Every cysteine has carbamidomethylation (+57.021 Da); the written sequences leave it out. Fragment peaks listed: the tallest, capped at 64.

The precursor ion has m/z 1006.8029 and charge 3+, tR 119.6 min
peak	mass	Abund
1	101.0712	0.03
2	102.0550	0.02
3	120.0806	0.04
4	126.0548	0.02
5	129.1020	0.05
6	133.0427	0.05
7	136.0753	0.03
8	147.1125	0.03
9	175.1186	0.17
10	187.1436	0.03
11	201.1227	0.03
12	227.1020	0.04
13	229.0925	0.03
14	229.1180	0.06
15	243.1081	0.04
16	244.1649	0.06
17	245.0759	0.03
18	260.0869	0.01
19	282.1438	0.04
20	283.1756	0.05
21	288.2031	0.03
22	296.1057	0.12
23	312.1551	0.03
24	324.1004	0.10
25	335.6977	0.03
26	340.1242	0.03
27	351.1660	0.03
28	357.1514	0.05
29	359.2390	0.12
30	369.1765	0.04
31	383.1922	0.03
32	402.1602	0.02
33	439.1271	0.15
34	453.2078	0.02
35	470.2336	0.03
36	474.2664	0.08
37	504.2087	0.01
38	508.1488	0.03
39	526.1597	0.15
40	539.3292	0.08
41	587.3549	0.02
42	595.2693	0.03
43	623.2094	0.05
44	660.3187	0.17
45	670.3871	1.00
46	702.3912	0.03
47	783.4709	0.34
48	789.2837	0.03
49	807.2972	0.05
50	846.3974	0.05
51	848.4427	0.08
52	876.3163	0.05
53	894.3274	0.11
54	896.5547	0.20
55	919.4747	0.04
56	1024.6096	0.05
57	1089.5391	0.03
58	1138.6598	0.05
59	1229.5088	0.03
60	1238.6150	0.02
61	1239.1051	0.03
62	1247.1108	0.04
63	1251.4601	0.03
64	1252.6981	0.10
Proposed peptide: CYDSPPSSPEMNNSSINNQLLPVDAIR 99%
Formula: C126H200N36O46S2 | Mass error: +0.3 ppm | Backbone bonds with an ion: 17 of 26 | Protein's organism: Homo sapiens | Observed mass: 3017.387 Da | Stretches of unproven order: C1-Y2, P6-S7, P9-M11, N12-I16, P22-V23
Peak assignments: {"Q immonium": 101.0712, "E immonium": 102.0550, "a1": 133.0427, "Y immonium": 136.0753, "y1": 175.1186, "int(SI)": 201.1227, "int(PE)": 227.1020, "int(NN)": 229.0925, "int(NQ)": 243.1081, "int(SPP)": 282.1438, "y2": 288.2031, "a2": 296.1057, "int(PVD)": 312.1551, "b2": 324.1004, "y6²⁺": 335.6977, "int(NNQ)": 357.1514, "y3": 359.2390, "int(SPPS)": 369.1765, "int(PVDA)": 383.1922, "b3": 439.1271, "int(INNQ)": 470.2336, "y4": 474.2664, "b4-H2O": 508.1488, "b4": 526.1597, "int(PPSSPE)": 595.2693, "b5": 623.2094, "y6": 670.3871, "y7": 783.4709, "b7-H2O": 789.2837, "b7": 807.2972, "b8-H2O": 876.3163, "b8": 894.3274, "y8": 896.5547, "y9": 1024.6096, "y10": 1138.6598, "y23-NH3²⁺": 1238.6150, "y23²⁺": 1247.1108, "b11": 1251.4601, "y11": 1252.6981}

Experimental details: Species: Homo sapiens. Recorded for this sample: method: strong cation exchange fractionation; extract: strong cation exchange peptide fraction; fraction: SCX fraction 3. Enzyme: trypsin. The spectra were recorded with HCD fragmentation.